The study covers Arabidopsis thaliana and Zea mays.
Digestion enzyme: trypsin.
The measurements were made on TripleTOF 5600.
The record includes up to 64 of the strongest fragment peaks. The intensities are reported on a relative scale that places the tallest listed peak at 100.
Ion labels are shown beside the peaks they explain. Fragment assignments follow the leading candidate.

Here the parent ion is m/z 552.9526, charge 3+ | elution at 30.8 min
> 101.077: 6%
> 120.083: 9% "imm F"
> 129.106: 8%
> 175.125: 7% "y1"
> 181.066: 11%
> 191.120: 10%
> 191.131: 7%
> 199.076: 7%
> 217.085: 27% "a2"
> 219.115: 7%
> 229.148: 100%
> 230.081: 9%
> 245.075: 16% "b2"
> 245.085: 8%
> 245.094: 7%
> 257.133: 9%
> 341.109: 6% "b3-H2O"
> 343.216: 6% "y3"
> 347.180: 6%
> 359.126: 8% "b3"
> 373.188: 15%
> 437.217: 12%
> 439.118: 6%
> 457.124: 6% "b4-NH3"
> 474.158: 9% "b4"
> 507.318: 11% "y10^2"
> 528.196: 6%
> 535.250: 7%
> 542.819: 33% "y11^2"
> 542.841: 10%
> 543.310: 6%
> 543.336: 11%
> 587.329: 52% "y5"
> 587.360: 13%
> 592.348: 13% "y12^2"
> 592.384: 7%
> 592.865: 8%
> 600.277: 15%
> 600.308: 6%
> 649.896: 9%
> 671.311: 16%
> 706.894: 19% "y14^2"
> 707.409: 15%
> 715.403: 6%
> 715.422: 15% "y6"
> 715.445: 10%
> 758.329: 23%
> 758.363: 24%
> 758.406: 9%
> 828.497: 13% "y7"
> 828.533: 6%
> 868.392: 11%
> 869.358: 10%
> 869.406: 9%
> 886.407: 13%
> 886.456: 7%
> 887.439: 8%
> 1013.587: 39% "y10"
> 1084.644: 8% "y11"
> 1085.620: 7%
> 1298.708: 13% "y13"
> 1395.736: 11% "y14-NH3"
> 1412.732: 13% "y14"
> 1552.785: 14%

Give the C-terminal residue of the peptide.
R (arginine).

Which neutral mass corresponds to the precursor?
1655.836 Da, the result of (m/z minus 1.00728) times 3.

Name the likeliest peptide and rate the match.
DENDVAGGAIKPFPAR (confidence 99%)

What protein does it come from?
Methyltransferase (Zm00014a_040052, A0A8J8YQ95, Zea mays), residues 400 to 415; it is shared, with other genes numbering 3.

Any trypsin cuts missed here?
No, none.